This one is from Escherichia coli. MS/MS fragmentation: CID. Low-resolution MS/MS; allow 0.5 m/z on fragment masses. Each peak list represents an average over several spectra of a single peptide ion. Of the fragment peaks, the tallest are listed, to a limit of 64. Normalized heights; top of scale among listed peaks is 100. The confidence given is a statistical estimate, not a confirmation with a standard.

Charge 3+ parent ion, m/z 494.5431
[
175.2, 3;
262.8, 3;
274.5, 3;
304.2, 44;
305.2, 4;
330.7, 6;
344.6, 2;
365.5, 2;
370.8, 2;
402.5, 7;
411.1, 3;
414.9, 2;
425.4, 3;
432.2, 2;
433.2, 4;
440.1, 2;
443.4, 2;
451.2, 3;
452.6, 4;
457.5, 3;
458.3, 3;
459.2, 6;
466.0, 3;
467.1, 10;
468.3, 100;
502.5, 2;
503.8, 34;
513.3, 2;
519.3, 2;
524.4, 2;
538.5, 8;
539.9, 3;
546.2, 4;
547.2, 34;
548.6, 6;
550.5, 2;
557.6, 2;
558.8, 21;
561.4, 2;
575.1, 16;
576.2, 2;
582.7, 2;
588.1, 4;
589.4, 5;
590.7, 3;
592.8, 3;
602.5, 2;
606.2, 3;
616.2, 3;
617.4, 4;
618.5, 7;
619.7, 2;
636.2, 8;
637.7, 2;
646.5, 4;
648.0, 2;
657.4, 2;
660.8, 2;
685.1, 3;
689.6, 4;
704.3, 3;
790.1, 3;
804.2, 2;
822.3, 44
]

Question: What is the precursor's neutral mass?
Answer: It comes to 1480.607 Da, via (m/z − 1.00728) × 3.

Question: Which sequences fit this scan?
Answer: WTGMC[Carbamidomethyl]GELAGDER
Confidence: high

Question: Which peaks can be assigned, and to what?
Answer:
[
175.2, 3 y1;
262.8, 3 ?;
274.5, 3 ?;
304.2, 44 y2;
305.2, 4 ?;
330.7, 6 y6 2+;
344.6, 2 ?;
365.5, 2 ?;
370.8, 2 ?;
402.5, 7 ?;
411.1, 3 ?;
414.9, 2 ?;
425.4, 3 ?;
432.2, 2 ?;
433.2, 4 ?;
440.1, 2 ?;
443.4, 2 ?;
451.2, 3 ?;
452.6, 4 ?;
457.5, 3 ?;
458.3, 3 ?;
459.2, 6 ?;
466.0, 3 ?;
467.1, 10 ?;
468.3, 100 b8 2+;
502.5, 2 ?;
503.8, 34 y9 2+ or b9 2+;
513.3, 2 ?;
519.3, 2 ?;
524.4, 2 ?;
538.5, 8 ?;
539.9, 3 ?;
546.2, 4 ?;
547.2, 34 y5;
548.6, 6 ?;
550.5, 2 ?;
557.6, 2 ?;
558.8, 21 ?;
561.4, 2 ?;
575.1, 16 ?;
576.2, 2 ?;
582.7, 2 ?;
588.1, 4 ?;
589.4, 5 ?;
590.7, 3 ?;
592.8, 3 ?;
602.5, 2 ?;
606.2, 3 ?;
616.2, 3 ?;
617.4, 4 ?;
618.5, 7 ?;
619.7, 2 ?;
636.2, 8 b5;
637.7, 2 ?;
646.5, 4 ?;
648.0, 2 ?;
657.4, 2 ?;
660.8, 2 ?;
685.1, 3 ?;
689.6, 4 ?;
704.3, 3 ?;
790.1, 3 ?;
804.2, 2 ?;
822.3, 44 b7
]

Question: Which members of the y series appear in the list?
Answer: y1, y2, y5 and y6.

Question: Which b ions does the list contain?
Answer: b5, b7 and b8.

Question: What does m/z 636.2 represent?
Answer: m/z 636.2 is b5: the first 5 residues (WTGMC), charge 1+.

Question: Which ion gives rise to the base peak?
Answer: For m/z 468.3, the assignment is b8 2+: the first 8 residues (WTGMCGEL), charge 2+.